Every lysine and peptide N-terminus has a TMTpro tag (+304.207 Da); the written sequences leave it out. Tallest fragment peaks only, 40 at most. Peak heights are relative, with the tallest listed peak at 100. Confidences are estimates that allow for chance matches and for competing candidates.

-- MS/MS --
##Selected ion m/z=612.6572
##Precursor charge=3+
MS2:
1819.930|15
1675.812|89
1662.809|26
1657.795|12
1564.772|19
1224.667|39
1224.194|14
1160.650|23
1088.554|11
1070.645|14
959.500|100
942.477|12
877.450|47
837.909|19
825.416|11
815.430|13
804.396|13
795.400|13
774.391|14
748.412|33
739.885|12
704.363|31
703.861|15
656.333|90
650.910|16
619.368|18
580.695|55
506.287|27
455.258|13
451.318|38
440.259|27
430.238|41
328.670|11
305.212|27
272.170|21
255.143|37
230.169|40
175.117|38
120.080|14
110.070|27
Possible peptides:
* NSLEEFRPEASPR	0.99
Mods: only the fixed ones
Calculated mass: 1834.9498 Da
Error: -0.0 ppm
Explained intensity: 50%
Backbone bonds with an ion: 8 of 12
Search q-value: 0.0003
Species: Mus musculus
Residues the ladder does not order: N1-S2, F6-R7, P8-E9, A10-S11
Matched peaks:
- 120.080: imm(F)
- 175.117: y1
- 255.143: y2-NH3
- 272.170: y2
- 305.212: cleaved tag
- 328.670: y6^2
- 430.238: y4
- 506.287: b2
- 619.368: b3
- 656.333: y6
- 703.861: b9^2
- 748.412: b4
- 795.400: y7-NH3
- 877.450: b5
- 942.477: y8-NH3
- 959.500: y8
- 1564.772: b11

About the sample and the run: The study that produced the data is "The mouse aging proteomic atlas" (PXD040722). Taxon: Mus musculus. Conditions of this sample: strain: C57BL/6J; genotype: wild type; mixed in run: ages 6, 15, 24 and 30 months. Digestion was done with trypsin. These spectra were measured on Orbitrap Fusion Lumos.